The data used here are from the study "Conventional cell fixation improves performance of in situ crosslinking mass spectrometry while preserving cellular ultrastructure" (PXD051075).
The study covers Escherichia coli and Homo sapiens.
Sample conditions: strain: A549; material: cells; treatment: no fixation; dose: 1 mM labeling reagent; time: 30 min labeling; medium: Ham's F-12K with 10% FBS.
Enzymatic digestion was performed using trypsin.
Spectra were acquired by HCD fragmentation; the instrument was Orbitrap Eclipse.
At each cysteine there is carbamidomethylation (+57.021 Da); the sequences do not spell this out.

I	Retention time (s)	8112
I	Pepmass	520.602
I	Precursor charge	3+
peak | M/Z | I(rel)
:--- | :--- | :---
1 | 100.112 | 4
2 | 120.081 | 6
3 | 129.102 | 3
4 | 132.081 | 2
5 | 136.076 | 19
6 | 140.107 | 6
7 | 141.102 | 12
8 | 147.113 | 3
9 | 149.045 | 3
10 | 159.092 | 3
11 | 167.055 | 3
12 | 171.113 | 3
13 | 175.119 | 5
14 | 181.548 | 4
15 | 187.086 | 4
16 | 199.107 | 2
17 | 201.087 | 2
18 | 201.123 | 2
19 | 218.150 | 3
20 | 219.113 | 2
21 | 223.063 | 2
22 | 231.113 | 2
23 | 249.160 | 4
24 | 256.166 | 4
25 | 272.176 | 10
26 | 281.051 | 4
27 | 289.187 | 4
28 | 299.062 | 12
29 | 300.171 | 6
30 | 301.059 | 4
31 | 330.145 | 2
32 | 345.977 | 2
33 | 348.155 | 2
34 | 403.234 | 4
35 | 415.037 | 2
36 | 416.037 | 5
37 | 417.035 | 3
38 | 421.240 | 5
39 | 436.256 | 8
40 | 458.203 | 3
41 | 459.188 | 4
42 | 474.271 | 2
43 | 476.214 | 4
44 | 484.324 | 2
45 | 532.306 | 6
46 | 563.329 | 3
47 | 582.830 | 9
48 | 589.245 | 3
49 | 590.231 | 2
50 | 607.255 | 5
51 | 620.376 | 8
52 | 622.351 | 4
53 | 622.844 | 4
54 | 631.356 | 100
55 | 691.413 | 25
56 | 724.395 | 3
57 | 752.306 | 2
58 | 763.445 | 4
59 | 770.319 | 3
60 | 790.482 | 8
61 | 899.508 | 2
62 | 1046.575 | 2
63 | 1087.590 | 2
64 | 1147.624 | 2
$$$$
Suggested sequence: QFAEMYVAK[+56.0262]FAAK (confidence 0.90)
Mods: propionylation on K9; Elemental formula: C74H110N16O19S; Calculated mass: 1558.7854 Da; Protein match: Elongation factor 2 (EEF2, P13639); Position in protein: 227-239; Species: Homo sapiens; Measured neutral mass: 1558.784 Da; Order not fixed by the main ion series: Q1-E4
Fragment ions: 120.08: immonium F, 129.10: y1-H2O, 136.08: immonium Y, 147.11: y1, 201.12: y2-NH3, 218.15: y2, 289.19: y3, 330.15: b3-NH3, 348.16: internal FAE, 403.23: internal AK[+56.0262]F, 436.26: y4, 458.20: b4-H2O, 459.19: b4-NH3, 474.27: internal AK[+56.0262]FA, 476.21: b4, 589.25: b5-H2O, 590.23: b5-NH3, 607.26: b5, 620.38: y5, 691.41: y6, 752.31: b6-H2O, 770.32: b6, 790.48: y7